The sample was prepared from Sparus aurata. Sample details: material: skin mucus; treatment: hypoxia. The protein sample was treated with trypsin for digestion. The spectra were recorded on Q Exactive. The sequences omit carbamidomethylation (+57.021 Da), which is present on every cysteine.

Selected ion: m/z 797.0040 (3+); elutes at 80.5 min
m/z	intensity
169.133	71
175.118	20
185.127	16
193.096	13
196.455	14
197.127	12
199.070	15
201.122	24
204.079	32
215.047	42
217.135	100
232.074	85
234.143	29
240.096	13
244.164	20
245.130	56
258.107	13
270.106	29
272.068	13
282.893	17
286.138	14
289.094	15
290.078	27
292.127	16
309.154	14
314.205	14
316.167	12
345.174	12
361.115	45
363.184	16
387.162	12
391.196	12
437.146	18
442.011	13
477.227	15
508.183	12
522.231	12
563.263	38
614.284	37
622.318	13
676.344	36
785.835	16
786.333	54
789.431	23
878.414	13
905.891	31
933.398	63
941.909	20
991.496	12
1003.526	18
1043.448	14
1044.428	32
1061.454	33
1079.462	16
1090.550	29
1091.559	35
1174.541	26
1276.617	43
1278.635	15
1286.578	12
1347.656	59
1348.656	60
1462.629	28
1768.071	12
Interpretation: ACEFAGYQCQIQFGDHNESK (confidence 99%)
Modified residues: only the fixed ones
Elemental formula: C101H145N29O35S2
Theoretical neutral mass: 2387.9899 Da
Mass error: +0.1 ppm
Explained intensity: 37%
From protein: Talin 1 (TLN1, A0A671YKR0)
Location: 242-261
Residues whose order the peaks leave open: A1-C2, G6-Q8, C9-Q10, G14-D15, S19-K20
Assigned peaks: 204.079: a2 | 232.074: b2 | 234.143: y2 | 292.127: internal AGY | 345.174: y3-H2O | 361.115: b3 | 363.184: y3 | 437.146: internal CEF | 477.227: y4 | 508.183: b4 | 522.231: y9-H2O++ | 614.284: y5 | 786.333: y7 | 905.891: y15++ | 933.398: y8 | 1043.448: y9-H2O | 1044.428: y9-NH3 | 1061.454: y9 | 1079.462: y18++ | 1174.541: y10 | 1462.629: y12
Probably mixed in: IMAGESDVIIAESEK, charge 2, m/z 796.40; its peaks: 245.130: b2 | 316.167: b3 | 563.263: y5 | 676.344: y6 | 789.431: y7 | 1003.526: y9 | 1090.550: y10 | 1276.617: y12 | 1347.656: y13